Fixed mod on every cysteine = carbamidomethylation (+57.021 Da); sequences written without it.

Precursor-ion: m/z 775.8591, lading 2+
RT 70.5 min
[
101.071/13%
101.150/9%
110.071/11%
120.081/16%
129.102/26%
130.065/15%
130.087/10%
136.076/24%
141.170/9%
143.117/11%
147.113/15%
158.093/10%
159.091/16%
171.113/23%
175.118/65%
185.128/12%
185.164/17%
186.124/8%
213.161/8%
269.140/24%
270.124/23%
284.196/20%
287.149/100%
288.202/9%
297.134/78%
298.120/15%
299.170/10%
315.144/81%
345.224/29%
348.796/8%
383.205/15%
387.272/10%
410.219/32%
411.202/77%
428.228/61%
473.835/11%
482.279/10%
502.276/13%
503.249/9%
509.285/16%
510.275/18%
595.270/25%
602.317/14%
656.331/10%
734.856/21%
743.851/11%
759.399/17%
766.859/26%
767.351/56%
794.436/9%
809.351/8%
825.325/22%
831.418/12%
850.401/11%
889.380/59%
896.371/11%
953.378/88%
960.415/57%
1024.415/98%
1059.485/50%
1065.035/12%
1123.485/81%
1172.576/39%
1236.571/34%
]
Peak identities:
m/z 175.118: y1 +R
m/z 288.202: y2 +I
m/z 595.270: y4 +M[Oxidation]C
m/z 825.325: y6 +DD
m/z 953.378: y8 +GA
m/z 1024.415: y9 +A
m/z 1123.485: y10 +V
m/z 1236.571: y11 +I
m/z 315.144: b2 +QW
m/z 428.228: b3 +I
m/z 158.093: y1-NH3
m/z 889.380: y8-CH4SO
m/z 960.415: y9-CH4SO
m/z 1059.485: y10-CH4SO
m/z 1172.576: y11-CH4SO
m/z 297.134: b2-H2O
m/z 298.120: b2-NH3
m/z 410.219: b3-H2O
m/z 411.202: b3-NH3
m/z 509.285: b4-H2O
m/z 510.275: b4-NH3
m/z 101.071: a1
m/z 287.149: a2
m/z 766.859: prec-H2O++
m/z 143.117: internal VA-CO
m/z 171.113: internal VA
m/z 185.164: internal IV-CO
m/z 213.161: internal IV
m/z 284.196: internal IVA
m/z 299.170: internal VAGA
m/z 159.091: W immonium
Plausible peptides: {"QWIVAGADDM[Oxidation]CIR": "99%"}
Calculated monoisotopic mass: 1549.7017 Da; Mass error: +1.2 ppm; Cleavages seen: 8 of 12; Measured neutral mass: 1549.704 Da; Residues the ladder does not order: Q1-W2, G6-A7, M10-C11

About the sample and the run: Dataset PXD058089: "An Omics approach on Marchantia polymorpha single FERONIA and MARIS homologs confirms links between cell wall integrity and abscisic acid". The sample was taken from Marchantia polymorpha. Sample details: run type: fraction series; material: thallus with rhizoids; pooled conditions: Tak-1, Tak-2, Mpfer-1, Mpmri-1; extract: strong cation exchange fractionation; fraction: SCX fraction 7. Peptides were generated by digestion with trypsin. These are HCD spectra acquired on Q Exactive Plus.